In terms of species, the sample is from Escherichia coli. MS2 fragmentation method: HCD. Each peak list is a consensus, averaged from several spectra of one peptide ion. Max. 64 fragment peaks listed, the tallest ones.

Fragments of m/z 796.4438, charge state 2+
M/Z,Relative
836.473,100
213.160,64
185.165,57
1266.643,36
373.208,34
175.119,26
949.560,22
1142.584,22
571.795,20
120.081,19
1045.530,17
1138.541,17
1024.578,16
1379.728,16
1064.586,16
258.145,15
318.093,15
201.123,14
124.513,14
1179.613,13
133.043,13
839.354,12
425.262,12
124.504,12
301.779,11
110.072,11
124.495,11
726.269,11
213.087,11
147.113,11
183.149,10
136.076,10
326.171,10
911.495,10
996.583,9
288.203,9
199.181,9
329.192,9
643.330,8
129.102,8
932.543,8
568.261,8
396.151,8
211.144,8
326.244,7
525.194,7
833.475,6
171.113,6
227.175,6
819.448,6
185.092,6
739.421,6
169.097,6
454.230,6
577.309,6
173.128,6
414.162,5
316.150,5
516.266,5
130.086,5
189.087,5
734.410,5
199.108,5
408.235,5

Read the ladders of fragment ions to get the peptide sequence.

Neutral mass 1590.873 Da (precursor m/z 796.4438, 2+).

y ions: C-terminus first, starting mass water plus a proton (19.018):
y1 175.119: +156.101 = R
y2 288.203: +113.084 = L/I
y3 425.262: +137.059 = H
y? 739.421: +314.159 = perhaps K + W (order unknown)
y? 836.473: +97.052 = P
y? 949.560: +113.087 = L/I
y? 1064.586: +115.026 = D
y? 1179.613: +115.027 = D
y? 1266.643: +87.030 = S
y? 1379.728: +113.085 = L/I
Last y ion to MH+: 212.15 = perhaps L/I + V (order unknown)

Reading from the N-terminal end, the b series starts at a proton (1.007):
b2 213.160: +212.153 = perhaps L/I + V (order unknown)
b3 326.244: +113.084 = L/I
b? 643.330: +317.086 = a gap of unknown composition

What the steps support is [gap 212.153]LSDDLP[gap 314.159]HLR; they leave the rest open. L stands for leucine or isoleucine, which have the same mass.

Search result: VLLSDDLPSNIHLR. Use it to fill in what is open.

Gap 212.153 -> VL (212.152)
Gap 314.159 -> SNI (314.159)
Total: 1590.873 Da calculated, 1590.873 Da from the precursor.

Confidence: 0.99
Explained peaks: 836.473: y7; 213.160: b2; 185.165: a2; 1266.643: y11; 175.119: y1; 949.560: y8; 1379.728: y12; 1064.586: y9; 318.093: internal SDD; 201.123: internal LS; 1179.613: y10; 425.262: y3; 110.072: imm(H); 183.149: internal LP-CO; 326.171: internal DLP; 288.203: y2; 199.181: internal LL-CO; 643.330: b6; 211.144: internal LP; 326.244: b3; 227.175: internal LL; 819.448: y7-NH3; 185.092: internal PS; 739.421: y6; 173.128: internal LS-CO; 316.150: internal LSD; 408.235: y3-NH3